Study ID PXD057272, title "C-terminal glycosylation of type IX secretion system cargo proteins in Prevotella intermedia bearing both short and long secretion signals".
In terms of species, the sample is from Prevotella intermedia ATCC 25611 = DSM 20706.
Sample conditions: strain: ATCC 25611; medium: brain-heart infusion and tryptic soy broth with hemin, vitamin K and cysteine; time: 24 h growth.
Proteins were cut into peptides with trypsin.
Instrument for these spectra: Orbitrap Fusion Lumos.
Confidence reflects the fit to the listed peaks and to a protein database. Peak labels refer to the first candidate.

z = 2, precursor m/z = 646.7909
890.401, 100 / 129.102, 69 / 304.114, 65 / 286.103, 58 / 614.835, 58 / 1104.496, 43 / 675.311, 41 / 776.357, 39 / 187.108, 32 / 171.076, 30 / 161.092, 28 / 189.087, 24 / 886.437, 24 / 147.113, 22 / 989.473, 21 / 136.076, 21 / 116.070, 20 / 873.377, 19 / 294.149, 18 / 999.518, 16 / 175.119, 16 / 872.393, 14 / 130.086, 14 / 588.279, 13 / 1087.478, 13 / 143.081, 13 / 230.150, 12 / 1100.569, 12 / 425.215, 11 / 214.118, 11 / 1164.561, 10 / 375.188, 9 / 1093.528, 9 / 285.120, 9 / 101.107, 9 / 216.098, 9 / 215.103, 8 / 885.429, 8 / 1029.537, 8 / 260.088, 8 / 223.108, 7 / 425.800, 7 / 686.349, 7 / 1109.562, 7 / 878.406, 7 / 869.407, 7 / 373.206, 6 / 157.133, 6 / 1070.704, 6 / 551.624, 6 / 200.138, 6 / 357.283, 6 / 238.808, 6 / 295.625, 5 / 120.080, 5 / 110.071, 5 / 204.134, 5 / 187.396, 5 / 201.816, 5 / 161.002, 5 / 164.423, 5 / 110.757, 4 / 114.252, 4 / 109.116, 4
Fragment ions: 890.401 [y7], 304.114 [b3], 286.103 [b3-H2O], 1104.496 [y9], 675.311 [y5], 776.357 [y6], 187.108 [internal DV-CO], 171.076 [b2-H2O], 161.092 [a2], 189.087 [b2], 989.473 [y8], 136.076 [imm(Y)], 873.377 [y7-NH3], 175.119 [y1], 872.393 [y7-H2O], 588.279 [y4], 1087.478 [y9-NH3], 425.215 [y3], 214.118 [internal VN], 216.098 [internal NT], 215.103 [internal DV]
Best match: STDVNTSYYSR 0.99
PTMs: none; Formula: C54H81N15O22; Explained intensity: 56%; Bond coverage: 8 of 10; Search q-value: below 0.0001; Order not shown by the fragments: S1-T2, Y9-S10